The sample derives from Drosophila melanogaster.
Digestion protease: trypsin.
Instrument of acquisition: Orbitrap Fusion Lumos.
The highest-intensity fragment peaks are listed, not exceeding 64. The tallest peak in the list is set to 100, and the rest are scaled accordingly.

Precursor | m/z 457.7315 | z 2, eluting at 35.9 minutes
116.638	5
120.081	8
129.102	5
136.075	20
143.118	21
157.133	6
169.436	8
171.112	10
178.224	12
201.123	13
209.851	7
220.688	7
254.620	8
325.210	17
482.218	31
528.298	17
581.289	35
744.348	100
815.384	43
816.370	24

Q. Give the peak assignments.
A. 120.081: Imm-F, 136.075: Imm-Y, 143.118: a2, 171.112: b2, 482.218: y3, 581.289: y4, 744.348: y5, 815.384: y6

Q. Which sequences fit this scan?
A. VAYVC(+57.02)FR
Confidence: near certain

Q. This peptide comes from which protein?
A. RNA-binding protein spenito (nito, Q7KMJ6), residues 141 to 147.

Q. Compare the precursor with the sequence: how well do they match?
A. The deviation from the calculated m/z of 457.7313 is +0.5 ppm.

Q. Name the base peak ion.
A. At m/z 744.348: y5, corresponding to the last 5 residues (YVCFR), charge 1+.

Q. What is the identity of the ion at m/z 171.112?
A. It is b2 at m/z 171.112: the first 2 residues (VA), charge 1+.